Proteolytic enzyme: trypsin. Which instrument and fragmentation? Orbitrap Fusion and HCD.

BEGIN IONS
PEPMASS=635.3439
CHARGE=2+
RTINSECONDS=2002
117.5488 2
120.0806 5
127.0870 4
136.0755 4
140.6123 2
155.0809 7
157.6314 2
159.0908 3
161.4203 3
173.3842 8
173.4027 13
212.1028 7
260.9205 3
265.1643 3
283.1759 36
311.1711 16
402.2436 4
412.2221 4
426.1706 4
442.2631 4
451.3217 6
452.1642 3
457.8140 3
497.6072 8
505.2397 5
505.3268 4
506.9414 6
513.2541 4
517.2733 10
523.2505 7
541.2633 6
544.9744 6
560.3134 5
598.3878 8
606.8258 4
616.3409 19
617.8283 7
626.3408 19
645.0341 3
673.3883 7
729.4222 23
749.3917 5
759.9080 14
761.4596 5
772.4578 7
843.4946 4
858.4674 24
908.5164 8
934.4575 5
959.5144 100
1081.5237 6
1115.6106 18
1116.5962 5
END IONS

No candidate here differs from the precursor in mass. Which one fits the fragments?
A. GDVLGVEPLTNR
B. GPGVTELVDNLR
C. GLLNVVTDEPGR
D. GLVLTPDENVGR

Choice B (GPGVTELVDNLR). Count the b and y ions that match: 1 for A, 13 for B, 1 for C and 1 for D.

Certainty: confident, 99%
Labelled peaks: 127.0870 is a2 | 155.0809 is b2 | 212.1028 is b3 | 283.1759 is a4 | 311.1711 is b4 | 402.2436 is y3 | 412.2221 is b5 | 517.2733 is y4 | 523.2505 is b6-18 | 541.2633 is b6 | 606.8258 is y11^2+ | 616.3409 is y5 | 626.3408 is parent-18^2+ | 729.4222 is y6 | 858.4674 is y7 | 959.5144 is y8 | 1115.6106 is y10